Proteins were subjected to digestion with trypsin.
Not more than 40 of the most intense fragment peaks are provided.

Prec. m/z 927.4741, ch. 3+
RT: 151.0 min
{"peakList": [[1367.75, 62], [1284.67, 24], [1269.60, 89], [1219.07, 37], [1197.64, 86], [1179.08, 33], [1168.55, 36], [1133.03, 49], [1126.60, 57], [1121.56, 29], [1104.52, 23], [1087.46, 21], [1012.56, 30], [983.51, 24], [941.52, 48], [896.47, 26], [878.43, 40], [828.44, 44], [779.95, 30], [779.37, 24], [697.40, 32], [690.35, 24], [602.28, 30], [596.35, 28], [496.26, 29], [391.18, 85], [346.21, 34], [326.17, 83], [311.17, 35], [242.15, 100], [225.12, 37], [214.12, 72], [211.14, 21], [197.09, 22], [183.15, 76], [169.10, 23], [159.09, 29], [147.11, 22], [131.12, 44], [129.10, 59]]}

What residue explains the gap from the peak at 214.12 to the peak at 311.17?
The residue mass of proline (P) is 97.05, which matches the gap of 97.05.

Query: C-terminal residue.
Lysine (K)

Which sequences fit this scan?
VNPIDFENAEGNLGIANALMTHLAQK
Confidence in the match: 0.99

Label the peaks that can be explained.
y1 147.11
y3 346.21
y5 596.35
y6 697.40
y7 828.44
y8 941.52
y9 1012.56
y10 1126.60
y11 1197.64
y13 1367.75
y19(2+) 983.51
y21(2+) 1121.56
y22(2+) 1179.08
b2 214.12
b3 311.17
y1-H2O 129.10
b2-NH3 197.09
internal GIA 242.15
internal PID 326.17
internal PIDFE 602.28

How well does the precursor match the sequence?
The m/z calculates to 927.4727, so the error is +1.5 ppm.

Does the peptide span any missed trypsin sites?
None.